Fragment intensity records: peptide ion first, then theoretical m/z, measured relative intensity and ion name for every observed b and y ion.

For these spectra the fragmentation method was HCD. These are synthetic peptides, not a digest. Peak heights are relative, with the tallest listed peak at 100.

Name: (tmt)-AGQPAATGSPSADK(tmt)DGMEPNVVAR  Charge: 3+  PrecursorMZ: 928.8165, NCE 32
175.119 18 y1+
301.207 18 b1+
358.229 9 b2+
486.287 82 b3+
654.377 9 b5+
655.389 45 y6+
722.893 100 y11++
725.414 18 b6+
780.406 9 y12++
906.978 64 b15++
907.967 36 y15++
970.516 18 b9+
972.493 64 y9+
979.994 9 y17++
1030.518 18 y18++
1065.531 45 b18++
1066.036 45 y19++
1150.081 82 y21++
1242.621 18 y23++
1305.665 18 b23++
1340.664 27 b13+

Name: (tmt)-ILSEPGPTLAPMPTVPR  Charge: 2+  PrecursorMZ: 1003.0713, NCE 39
175.119 6 y1+
272.172 18 y2+
343.254 75 b1+
371.240 6 y3+
456.338 49 b2+
543.370 43 b3+
569.341 17 y5+
672.413 72 b4+
769.466 6 b5+
797.434 27 y7+
826.487 9 b6+
868.471 16 y8+
981.555 12 y9+
1024.588 6 b8+
1137.672 7 b9+
1179.655 11 y11+
1208.709 14 b10+
1236.677 10 y12+
1333.730 100 y13+
1436.802 3 b12+
1462.772 5 y14+
1549.804 16 y15+
1662.888 13 y16+

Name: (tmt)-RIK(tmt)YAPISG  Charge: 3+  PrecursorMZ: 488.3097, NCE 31
163.071 53 y2+
193.639 3 b1++
276.155 1 y3+
373.208 9 y4+
428.810 4 b3++
510.342 7 b4++
545.860 44 b5++
594.387 31 b6++
650.929 100 b7++
694.445 5 b8++

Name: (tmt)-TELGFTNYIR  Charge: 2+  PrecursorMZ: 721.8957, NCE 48
175.119 100 y1+
288.203 13 y2+
331.218 37 b1+
451.266 11 y3+
460.260 74 b2+
565.309 6 y4+
573.345 28 b3+
630.366 68 b4+
666.357 3 y5+
777.434 22 b5+
870.447 5 y7+
878.482 8 b6+
983.531 6 y8+
992.525 9 b7+
1112.573 2 y9+

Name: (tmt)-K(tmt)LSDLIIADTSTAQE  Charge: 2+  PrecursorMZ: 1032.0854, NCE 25
276.119 37 y2+
347.156 14 y3+
448.204 12 y4+
535.236 10 y5+
587.428 6 b1+
621.415 27 b7++
636.284 14 y6+
656.934 24 b8++
700.512 4 b2+
714.447 79 b9++
751.310 7 y7+
764.971 37 b10++
787.544 2 b3+
808.487 34 b11++
822.348 14 y8+
859.011 39 b12++
894.530 59 b13++
902.571 20 b4+
935.432 8 y9+
958.559 100 b14++
1015.655 7 b5+
1048.516 2 y10+
1128.739 19 b6+
1161.600 2 y11+
1241.823 18 b7+
1312.860 9 b8+
1427.887 6 b9+
1528.935 3 b10+
1615.967 1 b11+
1788.052 1 b13+

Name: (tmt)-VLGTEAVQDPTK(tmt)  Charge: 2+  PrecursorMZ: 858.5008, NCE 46
329.239 100 b1+
376.276 53 y1+
442.323 31 b2+
477.323 19 y2+
499.344 26 b3+
574.376 72 y3+
600.392 19 b4+
689.403 3 y4+
729.434 36 b5+
800.472 16 b6+
899.540 3 b7+

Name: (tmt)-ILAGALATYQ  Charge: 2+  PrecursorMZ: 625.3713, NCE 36
147.076 58 y1+
310.140 20 y2+
343.254 15 b1+
456.338 11 b2+
527.375 19 b3+
584.397 20 b4+
655.434 100 b5+
768.518 55 b6+
839.555 31 b7+
940.603 15 b8+

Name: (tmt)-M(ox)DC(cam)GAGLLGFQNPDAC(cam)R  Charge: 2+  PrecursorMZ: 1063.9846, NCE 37
175.119 22 y1+
335.150 5 y2+
377.206 5 b1+
406.187 100 y3+
492.233 5 b2+
521.214 3 y4+
589.275 2 y10++
618.266 26 y5+
652.263 2 b3+
732.309 10 y6+
780.322 2 b5+
837.343 6 b6+
860.368 5 y7+
950.427 5 b7+
1007.436 5 y8+
1064.458 24 y9+
1177.542 10 y10+
1290.626 3 y11+
1347.647 7 y12+
1418.685 2 y13+
1635.737 5 y15+
1750.764 2 y16+

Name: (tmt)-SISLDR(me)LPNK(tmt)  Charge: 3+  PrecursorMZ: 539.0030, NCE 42
294.189 18 y3++
317.202 22 b1+
376.276 29 y1+
430.286 13 b2+
435.790 38 y5++
458.277 18 b6++
490.319 29 y2+
493.303 3 y6++
514.819 3 b7++
517.318 33 b3+
587.371 100 y3+
593.361 7 y8++
620.367 3 b9++
630.402 15 b4+
649.903 5 y9++
700.456 15 y4+
745.429 41 b5+

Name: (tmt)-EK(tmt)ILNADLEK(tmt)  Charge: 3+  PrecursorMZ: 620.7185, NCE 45
358.739 92 b2++
359.213 51 b1+
376.276 100 y1+
415.281 56 b3++
471.823 36 b4++
505.318 60 y2+
528.845 48 b5++
564.363 15 b6++
618.402 81 y3+
621.877 94 b7++
716.471 36 b2+
733.429 23 y4+
804.466 29 y5+
829.555 15 b3+
918.509 18 y6+
942.639 7 b4+
1031.593 16 y7+
1056.682 8 b5+
1242.746 18 b7+

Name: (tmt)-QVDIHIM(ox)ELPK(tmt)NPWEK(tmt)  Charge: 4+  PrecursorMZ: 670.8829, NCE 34
358.229 3 b1+
376.276 18 y1+
394.729 6 y4++
411.737 52 b5++
468.279 12 b6++
505.318 9 y2+
541.797 9 b7++
572.324 100 b3+
606.318 15 b8++
630.379 3 y6++
631.694 9 b12+++
662.860 9 b9++
666.041 12 y12+++
678.906 70 y7++
685.408 33 b4+
691.398 6 y3+
703.736 39 y13+++
735.448 12 y8++
788.450 15 y4+
799.969 12 y9++
822.467 9 b5+
873.487 15 y10++
930.029 9 y11++